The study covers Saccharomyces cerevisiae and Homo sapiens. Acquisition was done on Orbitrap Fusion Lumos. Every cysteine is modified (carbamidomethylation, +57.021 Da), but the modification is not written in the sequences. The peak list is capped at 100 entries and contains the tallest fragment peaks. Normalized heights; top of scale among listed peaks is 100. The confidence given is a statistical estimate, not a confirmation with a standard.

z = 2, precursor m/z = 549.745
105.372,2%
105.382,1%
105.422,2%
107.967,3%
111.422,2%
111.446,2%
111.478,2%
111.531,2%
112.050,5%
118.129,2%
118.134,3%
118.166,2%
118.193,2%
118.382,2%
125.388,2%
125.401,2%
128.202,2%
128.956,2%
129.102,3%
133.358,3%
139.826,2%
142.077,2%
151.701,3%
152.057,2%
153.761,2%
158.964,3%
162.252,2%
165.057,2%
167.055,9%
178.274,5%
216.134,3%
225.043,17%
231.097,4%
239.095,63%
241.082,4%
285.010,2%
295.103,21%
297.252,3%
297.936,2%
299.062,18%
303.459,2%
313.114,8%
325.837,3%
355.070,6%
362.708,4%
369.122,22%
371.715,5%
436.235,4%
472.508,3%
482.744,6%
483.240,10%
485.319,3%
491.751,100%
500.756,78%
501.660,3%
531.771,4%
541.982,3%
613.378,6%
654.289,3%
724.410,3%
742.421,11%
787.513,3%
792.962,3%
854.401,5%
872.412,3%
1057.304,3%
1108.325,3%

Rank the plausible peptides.
1) EEEQRLS(+79.97)K - 99%

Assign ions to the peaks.
129.102: y1-H2O
216.134: y2-H3PO4
485.319: y4-H3PO4
613.378: y5-H3PO4
742.421: y6-H3PO4
371.715: y6-H3PO4(2+)
436.235: y7-H3PO4(2+)
241.082: b2-H2O
654.289: b5-H2O
854.401: b7-H3PO4
231.097: a2
500.756: precursor-H3PO4(2+)